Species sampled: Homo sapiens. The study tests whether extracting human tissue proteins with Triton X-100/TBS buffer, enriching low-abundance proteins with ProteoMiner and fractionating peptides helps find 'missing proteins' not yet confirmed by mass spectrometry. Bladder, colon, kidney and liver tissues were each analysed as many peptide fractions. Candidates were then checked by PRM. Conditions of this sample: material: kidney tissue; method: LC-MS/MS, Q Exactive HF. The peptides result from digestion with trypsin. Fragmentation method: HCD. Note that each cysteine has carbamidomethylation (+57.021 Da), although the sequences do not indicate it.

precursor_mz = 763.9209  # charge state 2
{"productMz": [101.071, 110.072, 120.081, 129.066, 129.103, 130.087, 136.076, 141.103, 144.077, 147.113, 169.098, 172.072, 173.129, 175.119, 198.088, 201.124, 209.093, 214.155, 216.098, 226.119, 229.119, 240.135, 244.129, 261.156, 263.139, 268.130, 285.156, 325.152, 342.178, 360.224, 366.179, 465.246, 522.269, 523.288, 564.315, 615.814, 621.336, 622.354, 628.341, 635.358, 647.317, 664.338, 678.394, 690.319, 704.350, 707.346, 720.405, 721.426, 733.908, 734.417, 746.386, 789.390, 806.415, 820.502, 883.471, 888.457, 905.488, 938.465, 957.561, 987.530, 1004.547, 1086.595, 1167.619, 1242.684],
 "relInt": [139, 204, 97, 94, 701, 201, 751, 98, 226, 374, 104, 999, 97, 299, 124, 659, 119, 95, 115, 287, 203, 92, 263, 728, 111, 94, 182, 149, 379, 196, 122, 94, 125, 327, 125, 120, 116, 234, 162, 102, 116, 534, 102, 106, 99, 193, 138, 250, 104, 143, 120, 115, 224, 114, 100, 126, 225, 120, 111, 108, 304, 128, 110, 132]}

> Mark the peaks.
{"y1 +K": 147.11, "y2 +N": 261.16, "y3 +V": 360.22, "y4 +Y": 523.29, "y5 +V": 622.35, "y6 +V": 721.43, "y7 +V": 820.50, "y8 +H": 957.56, "y9 +E": 1086.60, "y11 +GV": 1242.68, "y12++ +I": 678.39, "b1 +[Carbamyl]-Q": 172.07, "b2 +I": 285.16, "b3 +G": 342.18, "b6 +VEH": 707.35, "b7 +V": 806.42, "b8 +V": 905.49, "b9 +V": 1004.55, "b10 +Y": 1167.62, "y1-H2O": 129.10, "y1-NH3": 130.09, "y2-NH3": 244.13, "b2-NH3": 268.13, "b3-NH3": 325.15, "b6-NH3": 690.32, "b7-NH3": 789.39, "b8-NH3": 888.46, "b9-NH3": 987.53, "a1": 144.08, "VE-CO internal": 201.12, "VE internal": 229.12, "VY internal": 263.14, "VEH internal": 366.18, "VEHV internal": 465.25, "immonium Q": 101.07, "immonium H": 110.07, "immonium Y": 136.08}

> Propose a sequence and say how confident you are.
{"[Carbamyl]-QIGVEHVVVYVNK": "99%"}